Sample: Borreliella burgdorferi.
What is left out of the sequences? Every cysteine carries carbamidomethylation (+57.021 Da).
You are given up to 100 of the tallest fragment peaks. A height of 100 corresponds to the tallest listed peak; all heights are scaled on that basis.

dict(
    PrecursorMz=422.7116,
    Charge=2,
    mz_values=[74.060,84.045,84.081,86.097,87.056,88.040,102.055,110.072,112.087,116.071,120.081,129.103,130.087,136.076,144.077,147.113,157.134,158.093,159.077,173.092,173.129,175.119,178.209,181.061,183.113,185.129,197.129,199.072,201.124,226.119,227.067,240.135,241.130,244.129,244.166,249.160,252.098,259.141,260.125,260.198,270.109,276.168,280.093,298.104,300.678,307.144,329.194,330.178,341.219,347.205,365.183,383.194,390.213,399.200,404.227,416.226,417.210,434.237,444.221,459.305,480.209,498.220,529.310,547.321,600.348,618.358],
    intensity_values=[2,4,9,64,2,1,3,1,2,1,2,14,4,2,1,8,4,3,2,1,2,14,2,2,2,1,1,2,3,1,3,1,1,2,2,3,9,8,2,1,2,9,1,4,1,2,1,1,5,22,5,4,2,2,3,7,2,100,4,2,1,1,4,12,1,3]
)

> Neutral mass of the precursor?
Applying (m/z − 1.00728) × 2 yields 843.409 Da.

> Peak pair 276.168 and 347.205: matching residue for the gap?
The spacing of 71.037 matches alanine (A), whose residue mass is 71.037.

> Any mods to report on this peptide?
Yes - cyclisation to pyroglutamate on the N-terminus.

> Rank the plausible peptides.
[Glu->pyro-Glu]-EDALSATR
Est. probability: 99%
Other candidates: none in contention

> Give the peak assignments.
74.060 immonium T
84.045 a1
86.097 immonium L/I
88.040 immonium D
102.055 immonium E
112.087 immonium R-17
157.134 int AL-28
158.093 y1-17
159.077 int SA
173.092 int AT
173.129 int LS-28
175.119 y1
183.113 int LS-18
185.129 int AL
199.072 a2
201.124 int LS
227.067 b2
259.141 y2-17
260.125 int SAT
270.109 a3
276.168 y2
280.093 b3-18
298.104 b3
300.678 y6-18^2+
329.194 y3-18
330.178 y3-17
347.205 y3
416.226 y4-18
417.210 y4-17
434.237 y4
480.209 b5-18
498.220 b5
529.310 y5-18
547.321 y5
600.348 y6-18
618.358 y6

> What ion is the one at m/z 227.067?
The signal at m/z 227.067 is annotated b2: the first 2 residues (ED), charge 1+.

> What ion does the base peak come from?
m/z: 434.237 | Ion: y4 | Description: the last 4 residues (SATR), charge 1+

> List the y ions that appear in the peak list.
y1, y2, y3, y4, y5 and y6.

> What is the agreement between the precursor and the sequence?
Theory gives m/z 422.7116; the error is then 0.0 ppm.